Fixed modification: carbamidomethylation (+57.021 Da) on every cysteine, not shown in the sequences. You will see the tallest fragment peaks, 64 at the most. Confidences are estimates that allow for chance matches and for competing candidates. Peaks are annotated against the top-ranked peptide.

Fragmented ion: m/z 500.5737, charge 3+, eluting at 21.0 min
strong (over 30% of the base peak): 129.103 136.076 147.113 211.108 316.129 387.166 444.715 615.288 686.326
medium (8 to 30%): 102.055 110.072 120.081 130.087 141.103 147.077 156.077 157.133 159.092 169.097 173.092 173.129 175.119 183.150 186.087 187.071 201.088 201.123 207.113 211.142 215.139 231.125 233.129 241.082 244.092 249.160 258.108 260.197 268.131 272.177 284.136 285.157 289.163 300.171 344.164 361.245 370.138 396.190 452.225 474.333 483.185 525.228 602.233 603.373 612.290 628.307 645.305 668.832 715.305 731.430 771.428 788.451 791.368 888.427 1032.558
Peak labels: 175.119 (y(1) +R) | 452.225 (y(3) +NY) | 615.288 (y(4) +Y) | 686.326 (y(5) +A) | 602.233 (b(4)) | 110.072 (imm(H)) | 136.076 (imm(Y)) | 159.092 (imm(W))
Call: YWHDLVAYNYR
Chance of being right: 0.99
Modifications: none | Mass error: -0.1 ppm | Explained intensity: 22% | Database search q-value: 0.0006 | Order not fixed by the main ion series: Y1-D4, L5-V6, N9-Y10

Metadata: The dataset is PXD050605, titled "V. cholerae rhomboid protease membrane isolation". This one is from Vibrio cholerae O1 biovar El Tor str. N16961. Experimental condition: strain: N16961; material: membrane fraction; fraction: gel band 10. The sample was digested using trypsin. Instrument used: Orbitrap Fusion Lumos.